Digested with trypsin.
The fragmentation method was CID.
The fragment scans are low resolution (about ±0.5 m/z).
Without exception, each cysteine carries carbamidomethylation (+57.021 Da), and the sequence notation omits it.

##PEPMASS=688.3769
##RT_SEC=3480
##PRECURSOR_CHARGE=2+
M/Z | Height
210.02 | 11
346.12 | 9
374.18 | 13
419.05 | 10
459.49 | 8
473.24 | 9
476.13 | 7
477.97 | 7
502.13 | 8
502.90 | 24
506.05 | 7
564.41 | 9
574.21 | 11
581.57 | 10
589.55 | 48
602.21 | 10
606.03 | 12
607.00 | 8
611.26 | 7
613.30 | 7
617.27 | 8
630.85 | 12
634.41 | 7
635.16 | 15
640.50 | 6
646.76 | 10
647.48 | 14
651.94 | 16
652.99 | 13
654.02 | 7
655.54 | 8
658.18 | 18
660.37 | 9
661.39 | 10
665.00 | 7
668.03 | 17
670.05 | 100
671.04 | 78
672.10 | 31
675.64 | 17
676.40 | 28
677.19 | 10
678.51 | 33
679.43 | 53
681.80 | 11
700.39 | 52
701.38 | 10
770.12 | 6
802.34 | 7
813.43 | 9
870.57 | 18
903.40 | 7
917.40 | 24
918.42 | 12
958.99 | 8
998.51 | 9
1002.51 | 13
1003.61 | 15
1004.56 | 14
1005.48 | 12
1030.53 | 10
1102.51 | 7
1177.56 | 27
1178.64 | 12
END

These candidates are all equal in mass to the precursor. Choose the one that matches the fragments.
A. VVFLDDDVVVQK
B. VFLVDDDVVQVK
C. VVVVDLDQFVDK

The answer is A, VVFLDDDVVVQK. Per candidate, the matched b and y ions number 12 for A, 8 for B and 2 for C.

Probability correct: 0.99
Fragment annotation: [(346.12, "b3"), (374.18, "y3"), (473.24, "y4"), (574.21, "b5"), (589.55, "y10^2"), (679.43, "prec-18^2"), (802.34, "y7"), (903.40, "b8"), (917.40, "y8"), (918.42, "y8+i"), (1002.51, "b9"), (1030.53, "y9"), (1177.56, "y10"), (1178.64, "y10+i")]